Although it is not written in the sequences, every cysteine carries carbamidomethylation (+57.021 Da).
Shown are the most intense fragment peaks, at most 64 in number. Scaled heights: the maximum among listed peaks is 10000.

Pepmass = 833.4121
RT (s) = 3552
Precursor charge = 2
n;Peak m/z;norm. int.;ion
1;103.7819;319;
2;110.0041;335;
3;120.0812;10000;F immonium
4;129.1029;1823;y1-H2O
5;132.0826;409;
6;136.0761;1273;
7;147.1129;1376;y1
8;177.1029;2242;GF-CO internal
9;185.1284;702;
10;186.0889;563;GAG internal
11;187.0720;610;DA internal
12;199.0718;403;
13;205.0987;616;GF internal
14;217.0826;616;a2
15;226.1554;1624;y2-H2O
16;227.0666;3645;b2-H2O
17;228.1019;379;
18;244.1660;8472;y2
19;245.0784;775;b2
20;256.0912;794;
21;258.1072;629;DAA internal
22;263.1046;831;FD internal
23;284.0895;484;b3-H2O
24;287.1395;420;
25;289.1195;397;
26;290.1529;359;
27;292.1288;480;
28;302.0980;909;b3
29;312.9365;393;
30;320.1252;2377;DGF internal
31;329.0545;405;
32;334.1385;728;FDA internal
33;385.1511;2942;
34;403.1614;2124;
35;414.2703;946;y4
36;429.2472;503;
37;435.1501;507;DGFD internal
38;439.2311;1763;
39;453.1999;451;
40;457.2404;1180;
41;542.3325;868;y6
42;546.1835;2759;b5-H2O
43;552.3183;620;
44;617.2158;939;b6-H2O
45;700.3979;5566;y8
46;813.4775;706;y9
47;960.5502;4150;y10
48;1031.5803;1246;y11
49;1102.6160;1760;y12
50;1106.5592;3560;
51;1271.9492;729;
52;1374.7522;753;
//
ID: EDGFDAAFIGTGAGLPK
Chance of being right: 0.99
Modified residues: none; Formula: C75H112N18O25; Monoisotopic mass: 1664.8046 Da; Share of listed intensity explained: 73%; Bond coverage: 11 of 16; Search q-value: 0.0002; Measured neutral mass: 1664.810 Da

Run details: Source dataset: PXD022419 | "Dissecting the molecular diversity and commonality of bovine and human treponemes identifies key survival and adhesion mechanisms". Sample details: organism: Treponema pedis; material: cell pellet. Proteins were proteolysed with trypsin. The mass spectrometer was Q Exactive.